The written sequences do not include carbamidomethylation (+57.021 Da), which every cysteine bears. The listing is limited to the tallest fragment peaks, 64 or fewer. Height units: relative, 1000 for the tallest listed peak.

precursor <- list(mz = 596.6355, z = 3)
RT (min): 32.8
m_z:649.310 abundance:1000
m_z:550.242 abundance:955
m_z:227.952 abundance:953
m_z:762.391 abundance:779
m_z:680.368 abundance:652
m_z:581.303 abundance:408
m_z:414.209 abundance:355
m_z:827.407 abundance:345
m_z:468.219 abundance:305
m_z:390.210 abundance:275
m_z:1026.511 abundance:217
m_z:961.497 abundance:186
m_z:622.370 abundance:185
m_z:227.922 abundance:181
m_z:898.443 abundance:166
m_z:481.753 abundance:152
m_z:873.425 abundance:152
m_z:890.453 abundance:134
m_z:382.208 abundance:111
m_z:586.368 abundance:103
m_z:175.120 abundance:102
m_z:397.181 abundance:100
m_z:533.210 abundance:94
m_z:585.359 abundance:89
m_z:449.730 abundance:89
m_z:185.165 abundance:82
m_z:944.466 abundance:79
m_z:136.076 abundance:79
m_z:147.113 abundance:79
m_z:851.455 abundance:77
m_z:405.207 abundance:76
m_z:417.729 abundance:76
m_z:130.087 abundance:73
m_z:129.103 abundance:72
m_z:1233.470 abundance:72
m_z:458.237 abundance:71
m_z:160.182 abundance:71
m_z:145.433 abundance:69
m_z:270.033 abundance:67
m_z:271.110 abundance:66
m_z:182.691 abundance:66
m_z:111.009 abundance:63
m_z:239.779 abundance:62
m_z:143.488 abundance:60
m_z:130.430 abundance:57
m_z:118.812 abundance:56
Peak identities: 649.310: y6 | 550.242: y5 | 762.391: y7 | 680.368: b7 | 581.303: b6 | 414.209: b8++ | 827.407: b8 | 468.219: b5 | 390.210: y4 | 1026.511: b10 | 961.497: y9 | 898.443: b9 | 873.425: y8-NH3 | 890.453: y8 | 175.120: y1 | 397.181: b4 | 533.210: y5-NH3 | 449.730: b9++ | 944.466: y9-NH3 | 405.207: b8-H2O++
Best match: SATHALVM[Oxidation]AQLVCSGAR
Chance of being right: 0.99
Next best: n/a
Mods: oxidation on M8
Molecular formula: C73H126N24O24S2
Bond coverage: 11 of 16
Measured neutral mass: 1786.885 Da

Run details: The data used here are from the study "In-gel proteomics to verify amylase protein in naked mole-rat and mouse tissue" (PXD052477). Species in the dataset: Mus musculus and Heterocephalus glaber. Conditions of this sample: extract: in-gel tryptic digest. Digestion of the proteins employed trypsin. Setup: Orbitrap Exploris 480, HCD.